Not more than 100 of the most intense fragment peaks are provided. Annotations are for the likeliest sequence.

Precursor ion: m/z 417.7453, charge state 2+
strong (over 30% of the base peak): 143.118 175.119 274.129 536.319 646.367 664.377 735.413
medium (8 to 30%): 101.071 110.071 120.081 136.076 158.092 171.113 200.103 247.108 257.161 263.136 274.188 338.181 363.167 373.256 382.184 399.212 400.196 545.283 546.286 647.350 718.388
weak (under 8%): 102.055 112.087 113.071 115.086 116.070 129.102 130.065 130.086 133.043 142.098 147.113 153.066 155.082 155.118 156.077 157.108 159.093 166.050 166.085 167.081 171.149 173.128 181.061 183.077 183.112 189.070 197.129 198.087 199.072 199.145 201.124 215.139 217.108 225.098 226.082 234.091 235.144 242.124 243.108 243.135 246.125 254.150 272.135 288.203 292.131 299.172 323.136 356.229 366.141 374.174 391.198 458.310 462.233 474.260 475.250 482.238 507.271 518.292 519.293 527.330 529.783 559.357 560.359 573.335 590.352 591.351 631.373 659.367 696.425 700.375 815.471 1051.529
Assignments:
175.119  y1+
274.188  y2+
373.256  y3+
536.319  y4+
664.377  y5+
735.413  y6+
171.113  b2+
299.172  b3+
462.233  b4+
157.108  y1-H2O+
158.092  y1-NH3+
257.161  y2-NH3+
356.229  y3-NH3+
519.293  y4-NH3+
647.350  y5-NH3+
718.388  y6-NH3+
143.118  a2+
171.149  int VV-CO
199.145  int VV
200.103  int AQ
292.131  int QY
363.167  int AQY
391.198  int QYV
101.071  immonium Q
112.087  immonium R-NH3
136.076  immonium Y
Candidates, best first: {"VAQYVVR": "near certain, 99%"}
Molecular formula: C38H63N11O10
Calculated monoisotopic mass: 833.4759 Da
Precursor error: +0.1 ppm
Matched intensity: 56%
Bonds covered: 6 of 6
Stretches of unproven order: none

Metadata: Sample from Mus musculus. Sample details: strain: EGFP-SSC cell line; material: spermatogonial stem cell lysate; treatment: H3K9me2 peptide bait; time: 48 h differentiation co-culture; extract: biotin-streptavidin peptide pull-down, on-bead digest. Enzyme used for proteolysis: trypsin. Instrument used: Orbitrap Fusion Lumos. Fragment peaks have been charge-reduced to 1+ wherever their charge could be determined.